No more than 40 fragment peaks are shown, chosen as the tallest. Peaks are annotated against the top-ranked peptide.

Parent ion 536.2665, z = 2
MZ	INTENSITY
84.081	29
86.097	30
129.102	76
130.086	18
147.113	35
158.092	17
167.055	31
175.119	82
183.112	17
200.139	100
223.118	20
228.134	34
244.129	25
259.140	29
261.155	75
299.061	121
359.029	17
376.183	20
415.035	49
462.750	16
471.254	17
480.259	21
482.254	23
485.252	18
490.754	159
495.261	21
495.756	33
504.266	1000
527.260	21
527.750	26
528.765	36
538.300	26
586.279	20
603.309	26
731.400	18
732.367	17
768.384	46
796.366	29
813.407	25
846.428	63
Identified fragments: 175.12 y1 | 538.30 y4 | 768.38 y6 | 462.75 y7^2 | 796.37 b6 | 158.09 y1-17 | 259.14 y2-17 | 376.18 y6-17^2 | 732.37 b6-64 | 504.27 precursor-64^2 | 527.26 precursor-18^2 | 527.75 precursor-17^2
Ranked matches:
#1 M[Oxidation]RTEYVTR, probability 0.90
Modifications: oxidation on M1 | Monoisotopic mass: 1070.5179 Da | Precursor error: +0.5 ppm | Share of listed intensity explained: 53% | Bond coverage: 5 of 7 | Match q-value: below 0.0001 | Residues whose order the peaks leave open: T3-E4, Y5-V6

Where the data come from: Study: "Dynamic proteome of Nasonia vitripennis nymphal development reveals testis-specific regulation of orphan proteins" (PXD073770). The sample under study is from Nasonia vitripennis. Digestion was done with trypsin. Acquisition instrument: Q Exactive HF.